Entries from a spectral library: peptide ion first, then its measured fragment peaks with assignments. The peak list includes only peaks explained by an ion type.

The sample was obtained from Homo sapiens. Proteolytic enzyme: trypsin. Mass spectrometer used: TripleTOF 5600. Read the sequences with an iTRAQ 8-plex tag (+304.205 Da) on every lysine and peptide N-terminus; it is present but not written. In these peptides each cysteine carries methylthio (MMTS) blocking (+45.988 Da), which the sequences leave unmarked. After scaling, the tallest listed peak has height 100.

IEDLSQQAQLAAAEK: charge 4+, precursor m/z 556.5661
102.056;5% <E immonium>
173.093;6% <internal AE-CO>
183.077;7% <internal AE-H2O>
200.103;19% <internal QA>
201.088;7% <internal AE>
201.122;6% <internal LS>
257.125;5% <internal QQ>
305.211;20% <tag ion>
328.163;8% <internal QQA>
390.296;7% <a1>
418.293;50% <b1>
451.315;84% <y1>
547.340;20% <b2>
562.343;15% <y2-H2O>
580.358;43% <y2>
651.391;22% <y3>
662.361;100% <b3>
722.431;27% <y4>
747.453;4% <a4>
775.446;43% <b4>
793.469;18% <y5>
844.469;12% <b5-H2O>
862.483;16% <b5>
906.555;6% <y6>
990.539;11% <b6>
1118.589;5% <b7>
1189.646;9% <b8>
1430.774;8% <b10>
Est. probability: 0.99

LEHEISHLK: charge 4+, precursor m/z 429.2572
110.072;100% <H immonium>
305.212;21% <tag ion>
342.697;6% <b3²⁺>
390.297;11% <a1>
418.294;34% <b1>
451.313;31% <y1>
519.346;5% <a2>
547.337;29% <b2>
564.405;9% <y2>
813.446;5% <b4>
926.513;2% <b5>
Est. probability: 0.99